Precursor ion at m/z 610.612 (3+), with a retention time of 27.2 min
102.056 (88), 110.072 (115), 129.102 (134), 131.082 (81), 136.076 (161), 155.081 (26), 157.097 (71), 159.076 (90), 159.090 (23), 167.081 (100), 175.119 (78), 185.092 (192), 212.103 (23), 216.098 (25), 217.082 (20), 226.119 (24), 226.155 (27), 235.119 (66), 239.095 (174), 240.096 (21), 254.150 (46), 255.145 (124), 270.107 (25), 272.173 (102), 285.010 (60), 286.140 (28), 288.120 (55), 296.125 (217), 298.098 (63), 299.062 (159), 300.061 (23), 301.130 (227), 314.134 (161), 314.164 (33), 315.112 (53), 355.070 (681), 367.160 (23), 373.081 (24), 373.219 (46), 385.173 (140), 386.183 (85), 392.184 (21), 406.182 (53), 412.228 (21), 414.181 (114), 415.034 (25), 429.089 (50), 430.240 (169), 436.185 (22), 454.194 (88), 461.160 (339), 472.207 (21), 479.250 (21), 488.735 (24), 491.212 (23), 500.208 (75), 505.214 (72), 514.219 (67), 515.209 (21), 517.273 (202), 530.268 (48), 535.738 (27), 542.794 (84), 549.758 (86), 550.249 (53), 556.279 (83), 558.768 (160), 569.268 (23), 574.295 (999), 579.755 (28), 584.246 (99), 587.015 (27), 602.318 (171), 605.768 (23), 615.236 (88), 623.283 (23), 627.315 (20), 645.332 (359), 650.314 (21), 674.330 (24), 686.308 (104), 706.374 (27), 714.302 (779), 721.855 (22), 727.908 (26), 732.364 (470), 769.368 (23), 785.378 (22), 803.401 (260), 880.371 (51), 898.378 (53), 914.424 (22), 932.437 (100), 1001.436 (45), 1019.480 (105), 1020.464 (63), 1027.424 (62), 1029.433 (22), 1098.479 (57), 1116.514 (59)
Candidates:
#1 YHC[Carbamidomethyl]PGVPSEASAGSGTPR (near certain, 99%)
PTMs: carbamidomethylation on C3
Molecular formula: C76H116N24O27S
Source protein: Prolyl hydroxylase EGLN2 (EGLN2, Q96KS0)
Protein positions: 48-65
Precursor neutral mass: 1828.814 Da
Order not shown by the fragments: Y1-H2, P4-G5
Assigned peaks: [(102.056, "immonium E"), (110.072, "immonium H"), (129.102, "internal GV-CO"), (131.082, "internal AS-CO"), (136.076, "immonium Y"), (155.081, "internal PG"), (157.097, "internal GV"), (159.076, "internal AS"), (167.081, "internal PS-H2O"), (175.119, "y1"), (185.092, "internal PS"), (216.098, "internal SAG"), (217.082, "internal SE"), (254.150, "internal PGV"), (255.145, "y2-NH3"), (270.107, "internal SEA-H2O"), (272.173, "y2"), (288.120, "internal SEA"), (296.125, "internal PSE-H2O"), (298.098, "internal HC[Carbamidomethyl]"), (301.130, "b2"), (314.134, "internal PSE"), (314.164, "y7-H2O++"), (315.112, "internal C[Carbamidomethyl]PG"), (373.219, "y3"), (385.173, "internal PSEA"), (406.182, "b7++"), (412.228, "y4-H2O"), (414.181, "internal C[Carbamidomethyl]PGV"), (430.240, "y4"), (461.160, "b3"), (472.207, "internal PSEAS"), (505.214, "b9-H2O++"), (514.219, "b9++"), (517.273, "y5"), (549.758, "y12-H2O++"), (550.249, "y12-NH3++"), (556.279, "y6-H2O"), (558.768, "y12++"), (574.295, "y6"), (584.246, "b11-H2O++"), (615.236, "b5"), (627.315, "y7-H2O"), (645.332, "y7"), (686.308, "a6"), (714.302, "b6"), (732.364, "y8"), (803.401, "y9"), (880.371, "b8-H2O"), (914.424, "y10-H2O"), (932.437, "y10"), (1019.480, "y11"), (1027.424, "b9"), (1098.479, "b10")]

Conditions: Taxon: Homo sapiens. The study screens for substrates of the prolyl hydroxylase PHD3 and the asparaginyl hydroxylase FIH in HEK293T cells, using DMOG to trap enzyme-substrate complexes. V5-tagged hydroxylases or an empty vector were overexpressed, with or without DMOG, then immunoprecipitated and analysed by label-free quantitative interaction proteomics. The sample: strain: HEK293T; medium: DMEM with 10% fetal calf serum and 2 mM glutamine; method: Q Exactive, HCD, label-free. The experiment used HCD for fragmentation.